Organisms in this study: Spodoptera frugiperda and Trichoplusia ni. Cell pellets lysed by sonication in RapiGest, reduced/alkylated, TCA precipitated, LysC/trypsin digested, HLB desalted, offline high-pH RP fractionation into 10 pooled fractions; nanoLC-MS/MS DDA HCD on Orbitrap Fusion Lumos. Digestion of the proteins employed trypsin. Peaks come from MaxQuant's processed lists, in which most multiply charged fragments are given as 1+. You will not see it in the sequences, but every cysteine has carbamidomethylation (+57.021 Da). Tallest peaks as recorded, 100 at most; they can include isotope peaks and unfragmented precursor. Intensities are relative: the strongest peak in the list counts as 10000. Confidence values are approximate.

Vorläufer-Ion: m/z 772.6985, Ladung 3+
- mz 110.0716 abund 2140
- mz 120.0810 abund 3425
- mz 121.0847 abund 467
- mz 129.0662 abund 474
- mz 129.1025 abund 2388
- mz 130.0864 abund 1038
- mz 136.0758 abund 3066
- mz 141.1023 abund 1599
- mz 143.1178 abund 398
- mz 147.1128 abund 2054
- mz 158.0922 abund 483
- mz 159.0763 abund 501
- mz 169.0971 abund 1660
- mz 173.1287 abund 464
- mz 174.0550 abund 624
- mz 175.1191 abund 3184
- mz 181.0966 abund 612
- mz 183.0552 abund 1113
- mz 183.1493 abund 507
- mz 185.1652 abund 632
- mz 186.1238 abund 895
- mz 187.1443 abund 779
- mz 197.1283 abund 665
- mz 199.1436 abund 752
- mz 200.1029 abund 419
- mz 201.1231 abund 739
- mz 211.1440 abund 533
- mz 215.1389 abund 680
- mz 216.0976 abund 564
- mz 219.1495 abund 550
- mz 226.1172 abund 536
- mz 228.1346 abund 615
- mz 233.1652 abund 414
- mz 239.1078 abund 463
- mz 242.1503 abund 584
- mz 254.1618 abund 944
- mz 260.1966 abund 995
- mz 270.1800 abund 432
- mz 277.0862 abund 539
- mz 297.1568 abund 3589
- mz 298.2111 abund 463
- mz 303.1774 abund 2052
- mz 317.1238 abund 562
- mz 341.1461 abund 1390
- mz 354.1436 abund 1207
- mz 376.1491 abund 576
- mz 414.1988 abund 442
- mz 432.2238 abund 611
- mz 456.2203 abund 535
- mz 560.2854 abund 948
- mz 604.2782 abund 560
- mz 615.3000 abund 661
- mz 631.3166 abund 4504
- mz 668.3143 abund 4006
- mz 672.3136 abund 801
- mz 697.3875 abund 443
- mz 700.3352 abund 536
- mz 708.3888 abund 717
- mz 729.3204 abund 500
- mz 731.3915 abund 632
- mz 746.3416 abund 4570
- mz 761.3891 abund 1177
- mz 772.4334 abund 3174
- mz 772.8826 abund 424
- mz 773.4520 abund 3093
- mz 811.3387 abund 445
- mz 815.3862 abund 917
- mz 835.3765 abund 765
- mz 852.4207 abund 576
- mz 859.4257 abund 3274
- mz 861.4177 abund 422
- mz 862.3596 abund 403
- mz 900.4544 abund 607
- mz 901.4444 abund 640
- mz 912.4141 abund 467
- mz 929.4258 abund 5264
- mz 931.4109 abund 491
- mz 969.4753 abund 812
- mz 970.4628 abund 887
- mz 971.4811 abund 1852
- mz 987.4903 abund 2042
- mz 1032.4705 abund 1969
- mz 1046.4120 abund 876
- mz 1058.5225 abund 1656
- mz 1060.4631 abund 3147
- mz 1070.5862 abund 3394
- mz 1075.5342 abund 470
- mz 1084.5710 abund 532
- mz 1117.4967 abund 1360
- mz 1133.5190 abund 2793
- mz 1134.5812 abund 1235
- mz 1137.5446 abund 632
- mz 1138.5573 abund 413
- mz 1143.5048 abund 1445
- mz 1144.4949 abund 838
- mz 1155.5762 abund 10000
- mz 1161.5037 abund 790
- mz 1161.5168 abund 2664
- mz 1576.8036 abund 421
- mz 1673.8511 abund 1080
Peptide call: RPPW[Oxidation]DFNMTPAQLDAQEQR, good, 90% or RPP[Oxidation]WDFNMTPAQLDAQEQR, speculative, 5%
Molecular formula: C100H150N30O32S
Calculated mass: 2315.0753 Da
Precursor mass error: -0.7 ppm
Cleavages seen: 15 of 18
Interpreted peaks for the leading candidate:
120.0810: Imm-F
121.0847: Imm-F M+1
141.1023: internal PA-CO
158.0922: y1-NH3
169.0971: internal PA
175.1191: y1
200.1029: internal AQ
242.1503: internal QL
254.1618: b2
297.1568: internal PAQ
303.1774: y2
432.2238: y3
560.2854: y4
631.3166: y5
668.3143: b5
729.3204: y6-NH3
746.3416: y6
815.3862: b6
859.4257: y7
929.4258: b7
969.4753: y8-H2O
970.4628: y8-NH3
987.4903: y8
1032.4705: a8
1058.5225: y9
1060.4631: b8
1133.5190: a9
1143.5048: b9-H2O
1155.5762: y10
1161.5168: b9